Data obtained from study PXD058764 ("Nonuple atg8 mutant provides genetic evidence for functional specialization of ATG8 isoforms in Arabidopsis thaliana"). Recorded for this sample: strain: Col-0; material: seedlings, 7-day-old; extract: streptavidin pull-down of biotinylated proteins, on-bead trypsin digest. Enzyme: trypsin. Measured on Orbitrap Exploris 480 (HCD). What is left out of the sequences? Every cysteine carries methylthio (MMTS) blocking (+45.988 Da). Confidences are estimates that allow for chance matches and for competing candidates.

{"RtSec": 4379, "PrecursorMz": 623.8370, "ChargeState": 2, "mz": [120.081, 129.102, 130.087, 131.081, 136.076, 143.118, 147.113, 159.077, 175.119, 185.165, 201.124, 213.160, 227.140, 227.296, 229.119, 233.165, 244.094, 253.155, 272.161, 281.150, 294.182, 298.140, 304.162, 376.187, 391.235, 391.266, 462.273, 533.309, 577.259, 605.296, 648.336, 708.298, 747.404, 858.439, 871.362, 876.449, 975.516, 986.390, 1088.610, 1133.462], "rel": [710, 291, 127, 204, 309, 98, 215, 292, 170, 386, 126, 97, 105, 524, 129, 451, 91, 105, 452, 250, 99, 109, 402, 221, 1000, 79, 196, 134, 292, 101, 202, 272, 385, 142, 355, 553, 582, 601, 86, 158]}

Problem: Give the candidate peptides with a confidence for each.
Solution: SAIVQ[+0.9840]VDAAPFK
Confidence in the match: almost certain

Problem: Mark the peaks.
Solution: 120.081 [imm(F)] | 129.102 [y1-H2O] | 130.087 [y1-NH3] | 131.081 [a2] | 147.113 [y1] | 159.077 [b2] | 185.165 [internal IV-CO] | 201.124 [internal VQ[+0.9840]-CO] | 213.160 [internal IV] | 229.119 [internal VQ[+0.9840]] | 272.161 [b3] | 294.182 [y2] | 391.235 [y3] | 462.273 [y4] | 533.309 [y5] | 648.336 [y6] | 747.404 [y7] | 858.439 [y8-H2O] | 876.449 [y8] | 975.516 [y9] | 1088.610 [y10]